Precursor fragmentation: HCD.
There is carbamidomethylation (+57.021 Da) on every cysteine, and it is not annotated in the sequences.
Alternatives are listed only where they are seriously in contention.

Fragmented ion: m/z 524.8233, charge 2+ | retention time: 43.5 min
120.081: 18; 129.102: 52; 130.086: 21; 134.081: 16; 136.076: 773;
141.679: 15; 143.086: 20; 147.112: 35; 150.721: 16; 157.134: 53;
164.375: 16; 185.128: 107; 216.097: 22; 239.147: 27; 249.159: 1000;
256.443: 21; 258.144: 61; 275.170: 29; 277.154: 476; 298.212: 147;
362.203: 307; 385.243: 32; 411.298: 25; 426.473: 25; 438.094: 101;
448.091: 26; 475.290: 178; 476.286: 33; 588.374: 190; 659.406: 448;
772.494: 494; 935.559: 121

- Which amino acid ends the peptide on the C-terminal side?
  That is lysine (K).

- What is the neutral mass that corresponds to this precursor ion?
  First m/z − 1.00728, then × 2: 1047.632 Da.

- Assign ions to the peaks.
  y1 147.112; y2 275.170; y3 362.203; y4 475.290; y5 588.374; y6 659.406; y7 772.494; y8 935.559; b2 277.154; y1-H2O 129.102; y1-NH3 130.086; y2-NH3 258.144; a2 249.159; int(IA-CO) 157.134; int(IA) 185.128; int(SQ) 216.097; int(IAI) 298.212; int(AILS) 385.243; int(IAIL) 411.298; Imm-Y 136.076

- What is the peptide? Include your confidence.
    IYIAILSQK [99%]